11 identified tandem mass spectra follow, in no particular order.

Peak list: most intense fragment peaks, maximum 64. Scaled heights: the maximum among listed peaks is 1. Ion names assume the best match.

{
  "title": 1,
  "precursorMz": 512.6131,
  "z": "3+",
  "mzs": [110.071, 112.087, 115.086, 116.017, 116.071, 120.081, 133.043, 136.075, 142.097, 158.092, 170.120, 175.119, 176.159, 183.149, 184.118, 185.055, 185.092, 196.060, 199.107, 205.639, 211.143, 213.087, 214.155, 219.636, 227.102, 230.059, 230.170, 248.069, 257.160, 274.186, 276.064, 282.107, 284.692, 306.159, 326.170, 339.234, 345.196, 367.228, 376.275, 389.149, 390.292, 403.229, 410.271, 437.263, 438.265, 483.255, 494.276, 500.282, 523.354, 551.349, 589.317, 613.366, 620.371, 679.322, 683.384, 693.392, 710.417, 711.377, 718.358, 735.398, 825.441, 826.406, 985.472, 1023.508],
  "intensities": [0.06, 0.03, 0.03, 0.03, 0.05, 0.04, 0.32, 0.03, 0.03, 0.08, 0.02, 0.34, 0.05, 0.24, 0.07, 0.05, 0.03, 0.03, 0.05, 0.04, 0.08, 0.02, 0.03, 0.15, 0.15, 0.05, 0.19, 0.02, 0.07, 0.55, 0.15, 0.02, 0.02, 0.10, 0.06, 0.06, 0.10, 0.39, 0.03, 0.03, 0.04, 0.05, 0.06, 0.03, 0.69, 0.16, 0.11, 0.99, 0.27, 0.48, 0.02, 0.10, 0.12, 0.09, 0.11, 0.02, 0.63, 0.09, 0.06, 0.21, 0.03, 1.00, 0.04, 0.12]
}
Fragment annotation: 175.119 = y1, 274.186 = y2, 403.229 = y3, 500.282 = y4, 613.366 = y5, 710.417 = y6, 825.441 = y7, 985.472 = y8, 367.228 = b1, 184.118 = b1++, 438.265 = b2, 219.636 = b2++, 551.349 = b3, 711.377 = b4, 826.406 = b5, 158.092 = y1-NH3, 257.160 = y2-NH3, 483.255 = y4-NH3, 693.392 = y6-NH3, 339.234 = a1, 410.271 = a2, 523.354 = a3, 683.384 = a4, 183.149 = internal PL-CO, 185.092 = internal DP-CO, 199.107 = internal PE-CO, 211.143 = internal PL, 213.087 = internal DP, 227.102 = internal PE, 248.069 = internal C(cam)D-CO, 276.064 = internal C(cam)D, 326.170 = internal DPL, 389.149 = internal LC(cam)D, 110.071 = imm H, 112.087 = imm R-NH3, 133.043 = imm C(cam), 230.170 = intact tag
Call: (tmt)-HALC(cam)DPLPEVR
Estimated probability: 99%
Other candidates: none

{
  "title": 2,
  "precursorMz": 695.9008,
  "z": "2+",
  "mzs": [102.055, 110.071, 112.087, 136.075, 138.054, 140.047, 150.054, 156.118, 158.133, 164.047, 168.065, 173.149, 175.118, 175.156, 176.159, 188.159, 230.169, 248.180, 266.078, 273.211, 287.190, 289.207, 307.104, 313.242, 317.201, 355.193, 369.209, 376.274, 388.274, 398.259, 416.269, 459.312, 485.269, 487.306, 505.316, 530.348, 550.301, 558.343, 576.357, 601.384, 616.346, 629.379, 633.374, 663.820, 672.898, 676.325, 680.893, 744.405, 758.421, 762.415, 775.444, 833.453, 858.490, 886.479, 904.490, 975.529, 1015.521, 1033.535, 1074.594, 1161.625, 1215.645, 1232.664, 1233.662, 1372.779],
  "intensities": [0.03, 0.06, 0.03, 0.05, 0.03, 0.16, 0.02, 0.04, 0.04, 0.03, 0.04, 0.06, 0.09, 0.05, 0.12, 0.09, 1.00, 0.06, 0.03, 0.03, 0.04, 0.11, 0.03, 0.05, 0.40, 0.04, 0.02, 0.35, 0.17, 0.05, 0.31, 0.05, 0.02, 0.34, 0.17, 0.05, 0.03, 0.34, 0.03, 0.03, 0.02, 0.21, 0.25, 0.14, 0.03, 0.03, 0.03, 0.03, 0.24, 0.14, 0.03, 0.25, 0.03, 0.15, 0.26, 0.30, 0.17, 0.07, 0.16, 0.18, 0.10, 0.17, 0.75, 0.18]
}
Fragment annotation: 376.274 = y1, 505.316 = y2, 633.374 = y3, 762.415 = y4, 833.453 = y5, 904.490 = y6, 975.529 = y7, 1074.594 = y8, 317.201 = b1, 416.269 = b2, 487.306 = b3, 558.343 = b4, 629.379 = b5, 758.421 = b6, 886.479 = b7, 1015.521 = b8, 616.346 = y3-NH3, 744.405 = y4-H2O, 398.259 = b2-H2O, 289.207 = a1, 388.274 = a2, 459.312 = a3, 530.348 = a4, 601.384 = a5, 858.490 = a7, 102.055 = imm E, 230.169 = intact tag
Call: (tmt)-SVAAAEQEK(tmt)
Estimated probability: 99%
Other candidates: none

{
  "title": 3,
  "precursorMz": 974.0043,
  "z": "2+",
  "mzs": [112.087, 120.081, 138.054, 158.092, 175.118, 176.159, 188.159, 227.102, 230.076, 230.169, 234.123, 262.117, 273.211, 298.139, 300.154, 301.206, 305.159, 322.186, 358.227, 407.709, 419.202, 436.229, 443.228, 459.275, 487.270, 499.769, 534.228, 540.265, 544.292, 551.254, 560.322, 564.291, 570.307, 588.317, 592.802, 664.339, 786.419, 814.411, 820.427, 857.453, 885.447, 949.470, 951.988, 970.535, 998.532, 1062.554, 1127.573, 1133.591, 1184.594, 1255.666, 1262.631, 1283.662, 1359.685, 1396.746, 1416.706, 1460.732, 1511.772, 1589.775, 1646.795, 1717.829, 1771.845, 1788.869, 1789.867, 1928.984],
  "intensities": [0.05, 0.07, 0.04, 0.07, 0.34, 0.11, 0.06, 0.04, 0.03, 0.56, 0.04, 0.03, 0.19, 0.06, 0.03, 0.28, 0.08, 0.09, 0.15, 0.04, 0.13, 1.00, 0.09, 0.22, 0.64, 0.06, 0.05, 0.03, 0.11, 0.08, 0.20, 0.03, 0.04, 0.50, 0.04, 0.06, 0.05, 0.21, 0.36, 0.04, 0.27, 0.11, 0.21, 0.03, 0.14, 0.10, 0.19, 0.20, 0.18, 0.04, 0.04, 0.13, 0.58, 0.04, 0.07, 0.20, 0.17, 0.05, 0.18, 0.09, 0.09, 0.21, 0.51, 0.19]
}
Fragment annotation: 175.118 = y1, 322.186 = y2, 436.229 = y3, 551.254 = y4, 664.339 = y5, 820.427 = y7, 949.470 = y8, 1062.554 = y9, 1133.591 = y10, 1262.631 = y11, 1359.685 = y12, 1460.732 = y13, 1589.775 = y14, 1646.795 = y15, 301.206 = b1, 358.227 = b2, 487.270 = b3, 588.317 = b4, 814.411 = b6, 885.447 = b7, 998.532 = b8, 1127.573 = b9, 1184.594 = b10, 1283.662 = b11, 1396.746 = b12, 1511.772 = b13, 158.092 = y1-NH3, 305.159 = y2-NH3, 419.202 = y3-NH3, 534.228 = y4-NH3, 570.307 = b4-H2O, 273.211 = a1, 459.275 = a3, 560.322 = a4, 786.419 = a6, 857.453 = a7, 970.535 = a8, 1255.666 = a11, 227.102 = internal PE, 230.076 = internal DN, 234.123 = internal NF-CO, 262.117 = internal NF, 298.139 = internal PEA, 300.154 = internal LEG, 540.265 = internal PEALE, 112.087 = imm R-NH3, 120.081 = imm F, 230.169 = intact tag
Call: (tmt)-AGETPEALEGVIDNFR
Estimated probability: 99%
Other candidates: none

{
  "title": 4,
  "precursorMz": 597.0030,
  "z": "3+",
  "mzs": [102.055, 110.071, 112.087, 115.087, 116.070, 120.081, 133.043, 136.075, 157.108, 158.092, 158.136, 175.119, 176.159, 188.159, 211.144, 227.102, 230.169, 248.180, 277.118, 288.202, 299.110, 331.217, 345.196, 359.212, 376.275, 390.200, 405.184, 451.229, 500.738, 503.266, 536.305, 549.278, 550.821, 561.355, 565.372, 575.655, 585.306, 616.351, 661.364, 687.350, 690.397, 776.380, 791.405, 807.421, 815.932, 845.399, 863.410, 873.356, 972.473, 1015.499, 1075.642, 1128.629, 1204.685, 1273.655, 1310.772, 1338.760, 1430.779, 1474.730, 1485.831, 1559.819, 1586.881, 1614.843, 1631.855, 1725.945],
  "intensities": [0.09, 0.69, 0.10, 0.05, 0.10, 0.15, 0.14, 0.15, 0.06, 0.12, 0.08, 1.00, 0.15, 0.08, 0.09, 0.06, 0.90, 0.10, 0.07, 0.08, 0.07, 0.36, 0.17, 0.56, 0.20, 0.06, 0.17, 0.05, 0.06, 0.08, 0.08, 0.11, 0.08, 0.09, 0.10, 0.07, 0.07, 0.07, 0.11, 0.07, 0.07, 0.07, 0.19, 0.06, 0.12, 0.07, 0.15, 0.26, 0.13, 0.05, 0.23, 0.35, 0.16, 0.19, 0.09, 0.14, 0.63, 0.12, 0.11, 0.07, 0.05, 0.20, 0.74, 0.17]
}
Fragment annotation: 175.119 = y1, 451.229 = y3, 661.364 = y5, 1075.642 = y7, 1204.685 = y8, 1430.779 = y10, 359.212 = b1, 585.306 = b3, 1128.629 = b6, 1338.760 = b8, 1485.831 = b9, 157.108 = y1-H2O, 158.092 = y1-NH3, 331.217 = a1, 1310.772 = a8, 390.200 = internal LFE, 102.055 = imm E, 112.087 = imm R-NH3, 120.081 = imm F, 230.169 = intact tag
Call: (tmt)-EPEEGK(tmt)PLFER
Estimated probability: 99%
Other candidates: none

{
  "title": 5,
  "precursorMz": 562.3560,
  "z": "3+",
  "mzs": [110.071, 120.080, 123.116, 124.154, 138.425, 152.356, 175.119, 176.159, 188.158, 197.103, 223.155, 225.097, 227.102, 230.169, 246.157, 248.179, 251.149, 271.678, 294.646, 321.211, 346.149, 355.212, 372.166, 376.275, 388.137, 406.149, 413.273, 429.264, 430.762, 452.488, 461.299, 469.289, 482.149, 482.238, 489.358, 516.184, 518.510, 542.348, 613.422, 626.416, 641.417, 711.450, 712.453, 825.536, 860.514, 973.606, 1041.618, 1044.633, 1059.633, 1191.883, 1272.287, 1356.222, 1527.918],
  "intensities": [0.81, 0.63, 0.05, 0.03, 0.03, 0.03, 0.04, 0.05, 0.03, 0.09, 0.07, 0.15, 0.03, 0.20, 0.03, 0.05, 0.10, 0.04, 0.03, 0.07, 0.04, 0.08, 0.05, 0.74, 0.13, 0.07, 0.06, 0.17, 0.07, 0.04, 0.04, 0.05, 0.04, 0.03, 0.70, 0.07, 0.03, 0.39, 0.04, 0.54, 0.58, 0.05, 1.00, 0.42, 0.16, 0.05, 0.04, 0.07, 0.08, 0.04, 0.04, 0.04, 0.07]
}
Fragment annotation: 376.275 = y1, 489.358 = y2, 626.416 = y3, 860.514 = y5, 430.762 = y5++, 973.606 = y6, 1044.633 = y7, 429.264 = b2, 542.348 = b3, 641.417 = b4, 712.453 = b5, 825.536 = b6, 1059.633 = b8, 1041.618 = b8-H2O, 613.422 = a4, 197.103 = internal SH-CO, 223.155 = internal HL-CO, 225.097 = internal SH, 251.149 = internal HL, 372.166 = internal FSH, 110.071 = imm H, 120.080 = imm F, 230.169 = intact tag
Call: (tmt)-QALVAIFSHLK(tmt)
Estimated probability: 99%
Other candidates: none

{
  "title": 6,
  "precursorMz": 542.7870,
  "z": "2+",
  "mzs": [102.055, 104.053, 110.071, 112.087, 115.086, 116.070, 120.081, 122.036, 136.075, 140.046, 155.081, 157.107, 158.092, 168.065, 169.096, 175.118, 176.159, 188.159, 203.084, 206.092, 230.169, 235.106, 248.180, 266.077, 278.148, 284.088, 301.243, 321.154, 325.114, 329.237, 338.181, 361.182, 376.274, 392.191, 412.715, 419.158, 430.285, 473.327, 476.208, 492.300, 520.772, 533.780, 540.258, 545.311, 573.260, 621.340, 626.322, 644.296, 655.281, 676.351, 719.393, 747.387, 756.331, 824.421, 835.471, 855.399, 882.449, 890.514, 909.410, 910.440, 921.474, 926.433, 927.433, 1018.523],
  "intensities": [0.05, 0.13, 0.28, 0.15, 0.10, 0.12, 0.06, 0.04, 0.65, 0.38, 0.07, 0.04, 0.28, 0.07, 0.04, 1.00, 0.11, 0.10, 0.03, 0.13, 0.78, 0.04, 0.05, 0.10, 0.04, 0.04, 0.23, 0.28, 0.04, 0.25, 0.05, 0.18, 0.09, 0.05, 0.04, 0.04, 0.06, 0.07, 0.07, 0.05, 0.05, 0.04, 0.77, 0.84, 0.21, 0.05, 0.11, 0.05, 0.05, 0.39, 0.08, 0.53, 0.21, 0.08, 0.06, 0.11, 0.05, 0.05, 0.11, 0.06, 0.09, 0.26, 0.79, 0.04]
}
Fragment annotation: 175.118 = y1, 338.181 = y2, 540.258 = y4, 655.281 = y5, 756.331 = y6, 329.237 = b1, 430.285 = b2, 545.311 = b3, 676.351 = b4, 747.387 = b5, 157.107 = y1-H2O, 158.092 = y1-NH3, 321.154 = y2-NH3, 392.191 = y3-NH3, 301.243 = a1, 719.393 = a5, 533.780 = precursor-H2O++, 203.084 = internal MA, 235.106 = internal AY, 419.158 = internal TDMA, 104.053 = imm M, 112.087 = imm R-NH3, 136.075 = imm Y, 230.169 = intact tag
Call: (tmt)-VTDMAYR
Estimated probability: 99%
Other candidates: none

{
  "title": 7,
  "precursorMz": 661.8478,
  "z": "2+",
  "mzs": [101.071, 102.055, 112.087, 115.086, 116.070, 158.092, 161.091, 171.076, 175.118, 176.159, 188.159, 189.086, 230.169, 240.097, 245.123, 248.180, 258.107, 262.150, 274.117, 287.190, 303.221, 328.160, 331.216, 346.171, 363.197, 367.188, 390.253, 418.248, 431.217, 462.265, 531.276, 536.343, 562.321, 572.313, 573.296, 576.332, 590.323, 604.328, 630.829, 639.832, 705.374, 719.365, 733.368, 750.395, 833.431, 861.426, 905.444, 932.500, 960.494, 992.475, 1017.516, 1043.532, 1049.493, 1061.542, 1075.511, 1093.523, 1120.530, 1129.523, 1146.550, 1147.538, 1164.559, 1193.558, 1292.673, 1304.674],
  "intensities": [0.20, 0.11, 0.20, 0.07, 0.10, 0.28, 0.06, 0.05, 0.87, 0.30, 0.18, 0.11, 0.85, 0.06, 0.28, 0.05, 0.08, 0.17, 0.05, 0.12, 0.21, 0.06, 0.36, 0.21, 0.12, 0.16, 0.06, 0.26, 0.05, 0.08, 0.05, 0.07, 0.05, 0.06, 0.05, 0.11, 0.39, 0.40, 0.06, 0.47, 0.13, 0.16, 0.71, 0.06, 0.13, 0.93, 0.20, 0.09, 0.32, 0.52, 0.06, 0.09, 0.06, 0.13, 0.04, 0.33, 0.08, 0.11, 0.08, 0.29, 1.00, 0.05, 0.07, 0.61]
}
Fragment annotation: 175.118 = y1, 262.150 = y2, 363.197 = y3, 462.265 = y4, 590.323 = y5, 719.365 = y6, 905.444 = y7, 992.475 = y8, 331.216 = b1, 418.248 = b2, 604.328 = b3, 733.368 = b4, 861.426 = b5, 960.494 = b6, 1061.542 = b7, 158.092 = y1-NH3, 245.123 = y2-NH3, 346.171 = y3-NH3, 572.313 = y5-H2O, 573.296 = y5-NH3, 1043.532 = b7-H2O, 303.221 = a1, 390.253 = a2, 576.332 = a3, 705.374 = a4, 833.431 = a5, 932.500 = a6, 161.091 = internal TS-CO, 171.076 = internal TS-H2O, 189.086 = internal TS, 240.097 = internal EQ-H2O, 258.107 = internal EQ, 274.117 = internal SW, 101.071 = imm Q, 102.055 = imm E, 112.087 = imm R-NH3, 230.169 = intact tag
Call: (tmt)-TSWEQVTSR
Estimated probability: 99%
Other candidates: none

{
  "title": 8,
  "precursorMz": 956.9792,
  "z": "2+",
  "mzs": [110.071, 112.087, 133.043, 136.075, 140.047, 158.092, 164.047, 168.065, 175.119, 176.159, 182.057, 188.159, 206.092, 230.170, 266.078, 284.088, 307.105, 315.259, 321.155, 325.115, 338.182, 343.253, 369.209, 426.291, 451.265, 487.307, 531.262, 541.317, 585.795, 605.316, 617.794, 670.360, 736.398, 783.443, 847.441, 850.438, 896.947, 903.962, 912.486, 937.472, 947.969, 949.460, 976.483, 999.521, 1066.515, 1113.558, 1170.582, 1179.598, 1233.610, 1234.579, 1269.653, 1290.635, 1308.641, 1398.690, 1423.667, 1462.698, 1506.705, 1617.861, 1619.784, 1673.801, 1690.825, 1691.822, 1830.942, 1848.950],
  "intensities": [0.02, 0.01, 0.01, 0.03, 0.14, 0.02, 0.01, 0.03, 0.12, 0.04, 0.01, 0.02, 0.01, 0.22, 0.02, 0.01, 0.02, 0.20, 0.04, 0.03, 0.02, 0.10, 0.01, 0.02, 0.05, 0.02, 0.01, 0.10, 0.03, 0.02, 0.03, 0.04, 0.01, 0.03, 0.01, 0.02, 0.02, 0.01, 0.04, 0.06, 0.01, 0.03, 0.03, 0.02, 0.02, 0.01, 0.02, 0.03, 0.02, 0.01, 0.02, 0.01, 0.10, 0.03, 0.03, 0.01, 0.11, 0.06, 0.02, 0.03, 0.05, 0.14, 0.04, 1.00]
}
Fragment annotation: 175.119 = y1, 338.182 = y2, 451.265 = y3, 736.398 = y6, 850.438 = y7, 937.472 = y8, 1066.515 = y9, 1179.598 = y10, 1308.641 = y11, 1423.667 = y12, 343.253 = b1, 605.316 = b3, 847.441 = b5, 976.483 = b6, 1234.579 = b9, 1462.698 = b11, 158.092 = y1-NH3, 321.155 = y2-NH3, 1290.635 = y11-H2O, 1506.705 = y13-CH4SO, 426.291 = b2-CH4SO, 541.317 = b3-CH4SO, 670.360 = b4-CH4SO, 783.443 = b5-CH4SO, 912.486 = b6-CH4SO, 999.521 = b7-CH4SO, 1113.558 = b8-CH4SO, 1170.582 = b9-CH4SO, 1269.653 = b10-CH4SO, 1398.690 = b11-CH4SO, 315.259 = a1, 947.969 = precursor-H2O++, 112.087 = imm R-NH3, 136.075 = imm Y, 230.170 = intact tag
Call: (tmt)-IM(ox)DELESNGVEIYR
Estimated probability: 99%
Other candidates: none

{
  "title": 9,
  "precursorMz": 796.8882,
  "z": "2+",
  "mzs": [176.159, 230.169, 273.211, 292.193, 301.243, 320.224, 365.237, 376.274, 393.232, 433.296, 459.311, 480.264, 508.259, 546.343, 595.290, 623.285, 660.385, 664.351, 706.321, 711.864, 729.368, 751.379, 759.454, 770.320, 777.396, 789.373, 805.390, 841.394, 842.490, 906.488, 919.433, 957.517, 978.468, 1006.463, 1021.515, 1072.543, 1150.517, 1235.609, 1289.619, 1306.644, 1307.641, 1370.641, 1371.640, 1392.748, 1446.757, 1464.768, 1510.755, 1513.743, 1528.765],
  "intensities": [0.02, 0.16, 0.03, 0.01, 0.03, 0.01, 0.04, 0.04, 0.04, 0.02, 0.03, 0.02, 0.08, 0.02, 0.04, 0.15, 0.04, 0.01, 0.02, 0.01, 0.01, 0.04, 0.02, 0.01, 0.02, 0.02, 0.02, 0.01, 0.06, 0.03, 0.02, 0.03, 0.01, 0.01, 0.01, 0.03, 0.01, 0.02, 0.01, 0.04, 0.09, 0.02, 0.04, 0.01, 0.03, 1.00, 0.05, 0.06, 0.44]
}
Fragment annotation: 376.274 = y1, 393.232 = b1, 508.259 = b2, 623.285 = b3, 770.320 = b4, 459.311 = y2-CH4SO, 546.343 = y3-CH4SO, 660.385 = y4-CH4SO, 759.454 = y5-CH4SO, 906.488 = y6-CH4SO, 1021.515 = y7-CH4SO, 706.321 = b4-CH4SO, 805.390 = b5-CH4SO, 919.433 = b6-CH4SO, 1006.463 = b7-CH4SO, 365.237 = a1, 480.264 = a2, 595.290 = a3, 230.169 = intact tag
Call: (tmt)-YDDM(ox)VNSM(ox)K(tmt)
Estimated probability: 90%
Other candidates: none

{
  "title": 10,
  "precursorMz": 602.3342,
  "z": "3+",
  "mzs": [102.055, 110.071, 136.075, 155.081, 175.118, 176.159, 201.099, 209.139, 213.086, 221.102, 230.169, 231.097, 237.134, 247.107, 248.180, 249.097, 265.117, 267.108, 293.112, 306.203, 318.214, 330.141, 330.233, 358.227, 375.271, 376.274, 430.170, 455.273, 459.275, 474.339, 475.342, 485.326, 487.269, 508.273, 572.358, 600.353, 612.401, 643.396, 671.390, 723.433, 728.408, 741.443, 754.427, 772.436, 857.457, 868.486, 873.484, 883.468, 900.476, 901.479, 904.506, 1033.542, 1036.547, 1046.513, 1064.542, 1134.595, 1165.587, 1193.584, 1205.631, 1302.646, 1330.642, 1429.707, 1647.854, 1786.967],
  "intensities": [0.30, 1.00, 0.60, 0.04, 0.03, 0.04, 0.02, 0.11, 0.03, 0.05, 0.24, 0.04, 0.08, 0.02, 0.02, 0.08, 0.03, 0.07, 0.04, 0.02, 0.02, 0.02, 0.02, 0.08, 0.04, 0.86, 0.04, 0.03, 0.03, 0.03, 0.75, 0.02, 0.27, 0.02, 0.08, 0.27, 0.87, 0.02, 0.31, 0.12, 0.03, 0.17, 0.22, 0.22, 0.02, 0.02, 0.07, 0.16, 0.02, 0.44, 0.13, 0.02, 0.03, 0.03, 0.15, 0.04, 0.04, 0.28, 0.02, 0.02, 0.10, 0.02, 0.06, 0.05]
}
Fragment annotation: 376.274 = y1, 475.342 = y2, 612.401 = y3, 741.443 = y4, 904.506 = y5, 1033.542 = y6, 1134.595 = y7, 1205.631 = y8, 358.227 = b1, 487.269 = b2, 600.353 = b3, 671.390 = b4, 772.436 = b5, 901.479 = b6, 1064.542 = b7, 1193.584 = b8, 1330.642 = b9, 1429.707 = b10, 723.433 = y4-H2O, 508.273 = y6-H2O++, 754.427 = b5-H2O, 883.468 = b6-H2O, 330.233 = a1, 459.275 = a2, 572.358 = a3, 643.396 = a4, 873.484 = a6, 1036.547 = a7, 1165.587 = a8, 1302.646 = a9, 209.139 = internal HV-CO, 213.086 = internal TE-H2O, 231.097 = internal TE, 237.134 = internal HV, 249.097 = internal EH-H2O, 265.117 = internal EY-CO, 267.108 = internal EH, 293.112 = internal EY, 430.170 = internal YEH, 102.055 = imm E, 110.071 = imm H, 136.075 = imm Y, 230.169 = intact tag
Call: (tmt)-QEIATEYEHVK(tmt)
Estimated probability: 99%
Other candidates: none

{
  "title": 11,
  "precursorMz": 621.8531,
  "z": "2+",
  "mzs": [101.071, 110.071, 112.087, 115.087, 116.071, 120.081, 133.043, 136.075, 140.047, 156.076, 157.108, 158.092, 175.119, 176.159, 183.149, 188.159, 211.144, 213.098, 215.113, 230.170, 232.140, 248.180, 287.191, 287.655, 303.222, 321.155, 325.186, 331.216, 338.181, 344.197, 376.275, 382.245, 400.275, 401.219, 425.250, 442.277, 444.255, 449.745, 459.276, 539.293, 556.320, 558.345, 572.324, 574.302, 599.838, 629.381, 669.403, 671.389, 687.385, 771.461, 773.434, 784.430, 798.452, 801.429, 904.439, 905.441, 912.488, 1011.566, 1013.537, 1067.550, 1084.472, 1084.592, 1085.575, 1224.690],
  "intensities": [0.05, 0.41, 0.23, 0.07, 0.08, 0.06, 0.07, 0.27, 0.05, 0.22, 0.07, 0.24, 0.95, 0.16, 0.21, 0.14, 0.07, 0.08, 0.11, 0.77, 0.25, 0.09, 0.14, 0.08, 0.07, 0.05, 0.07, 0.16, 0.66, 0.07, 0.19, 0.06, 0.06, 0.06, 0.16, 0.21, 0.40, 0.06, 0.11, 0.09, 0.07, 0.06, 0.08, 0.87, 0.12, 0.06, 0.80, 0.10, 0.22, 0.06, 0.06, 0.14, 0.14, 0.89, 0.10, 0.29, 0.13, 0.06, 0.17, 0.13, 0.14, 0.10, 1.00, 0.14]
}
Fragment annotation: 175.119 = y1, 232.140 = y2, 442.277 = y4, 556.320 = y5, 669.403 = y6, 784.430 = y7, 912.488 = y8, 331.216 = b1, 459.276 = b2, 574.302 = b3, 687.385 = b4, 801.429 = b5, 1011.566 = b7, 157.108 = y1-H2O, 158.092 = y1-NH3, 215.113 = y2-NH3, 425.250 = y4-NH3, 539.293 = y5-NH3, 303.222 = a1, 773.434 = a5, 183.149 = internal PI-CO, 211.144 = internal PI, 325.186 = internal LNP, 101.071 = imm Q, 112.087 = imm R-NH3, 230.170 = intact tag
Call: (tmt)-TQDLNPIGR
Estimated probability: 99%
Other candidates: none

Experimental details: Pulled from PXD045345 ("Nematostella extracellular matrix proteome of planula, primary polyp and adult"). The sample was prepared from Nematostella vectensis. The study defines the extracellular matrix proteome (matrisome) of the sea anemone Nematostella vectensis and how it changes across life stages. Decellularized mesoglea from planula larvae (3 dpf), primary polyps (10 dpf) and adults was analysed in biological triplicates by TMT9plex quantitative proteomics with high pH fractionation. Proteolysis: trypsin. Instrument: Q Exactive.